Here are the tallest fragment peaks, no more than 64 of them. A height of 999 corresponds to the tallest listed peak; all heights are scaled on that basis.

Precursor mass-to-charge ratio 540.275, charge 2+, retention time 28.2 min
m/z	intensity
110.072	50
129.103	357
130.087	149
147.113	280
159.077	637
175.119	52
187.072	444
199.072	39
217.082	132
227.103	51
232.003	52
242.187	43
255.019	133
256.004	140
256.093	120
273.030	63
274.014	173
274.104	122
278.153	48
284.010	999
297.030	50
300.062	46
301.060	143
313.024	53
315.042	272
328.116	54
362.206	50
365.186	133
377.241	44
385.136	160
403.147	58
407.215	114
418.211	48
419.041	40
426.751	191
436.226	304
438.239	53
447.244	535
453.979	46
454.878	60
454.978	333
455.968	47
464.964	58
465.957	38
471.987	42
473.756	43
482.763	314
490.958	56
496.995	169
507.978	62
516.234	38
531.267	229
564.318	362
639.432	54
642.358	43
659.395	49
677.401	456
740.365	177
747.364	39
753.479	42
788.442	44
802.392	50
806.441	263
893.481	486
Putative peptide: DASELKASMK, very strong
PTMs: none | Monoisotopic mass: 1078.5329 Da | Matched intensity: 60% | Bond coverage: 9 of 9 | Order not shown by the fragments: none
Fragment matches: 159.077: a2, 447.244: y8++, 893.481: y8, 677.401: y6, 187.072: b2, 564.318: y5, 129.103: y1-H2O, 482.763: y9++, 436.226: y4, 147.113: y1, 806.441: y7, 531.267: precursor-H2O++, 385.136: b4-H2O, 130.087: y1-NH3, 365.186: y3, 217.082: internal SE, 274.104: b3, 256.093: b3-H2O, 403.147: b4, 438.239: y8-H2O++, 802.392: b8, 659.395: y6-H2O, 278.153: y2, 418.211: y4-H2O, 788.442: y7-H2O, 242.187: internal LK, 473.756: y9-H2O++, 199.072: internal SE-H2O, 516.234: b5

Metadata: This one is from Homo sapiens. Tandem mass spectra were obtained by HCD.